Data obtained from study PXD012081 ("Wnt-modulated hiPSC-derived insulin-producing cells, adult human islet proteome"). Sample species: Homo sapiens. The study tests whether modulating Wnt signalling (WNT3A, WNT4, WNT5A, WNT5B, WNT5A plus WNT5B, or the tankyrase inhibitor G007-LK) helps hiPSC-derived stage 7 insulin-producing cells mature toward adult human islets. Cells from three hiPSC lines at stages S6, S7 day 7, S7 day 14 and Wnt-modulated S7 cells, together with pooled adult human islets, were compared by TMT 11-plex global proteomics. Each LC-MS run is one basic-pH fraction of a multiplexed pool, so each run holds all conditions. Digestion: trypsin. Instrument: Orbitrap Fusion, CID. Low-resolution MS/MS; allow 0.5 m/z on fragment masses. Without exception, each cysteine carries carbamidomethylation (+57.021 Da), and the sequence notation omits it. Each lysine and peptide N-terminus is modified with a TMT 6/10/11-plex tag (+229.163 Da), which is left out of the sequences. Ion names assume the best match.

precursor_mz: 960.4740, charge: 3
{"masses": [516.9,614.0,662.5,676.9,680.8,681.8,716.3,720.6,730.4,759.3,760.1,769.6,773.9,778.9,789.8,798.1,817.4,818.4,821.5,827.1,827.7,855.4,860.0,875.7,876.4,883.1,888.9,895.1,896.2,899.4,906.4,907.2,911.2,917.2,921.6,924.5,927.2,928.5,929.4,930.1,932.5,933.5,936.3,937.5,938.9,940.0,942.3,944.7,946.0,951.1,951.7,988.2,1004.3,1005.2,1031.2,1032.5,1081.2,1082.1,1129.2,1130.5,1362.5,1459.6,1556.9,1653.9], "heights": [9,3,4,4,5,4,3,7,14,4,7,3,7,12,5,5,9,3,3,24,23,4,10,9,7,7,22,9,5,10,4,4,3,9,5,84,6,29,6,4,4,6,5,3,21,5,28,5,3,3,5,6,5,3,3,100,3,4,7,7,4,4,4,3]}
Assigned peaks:
942.3  y9
1362.5  y13
730.4  y14²⁺
827.1  y16²⁺
875.7  y17²⁺
924.5  y18²⁺
895.1  b6
1032.5  b7
516.9  b7²⁺
1129.2  b8
759.3  b12²⁺
860.0  b22³⁺
888.9  b23³⁺
778.9  y8 or y15²⁺
896.2  b6 M+1
Best hit: YGPQYGHPPPPPPPPEYGPHADSPV [probable]
Chemical formula: C133[13C]4H188N31[15N]O37; Precursor mass error: +2.9 ppm; Intensity explained: 53%; Backbone bonds with an ion: 9 of 24; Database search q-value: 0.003; Measured neutral mass: 2878.400 Da; Cleavage: one end was not made by the enzyme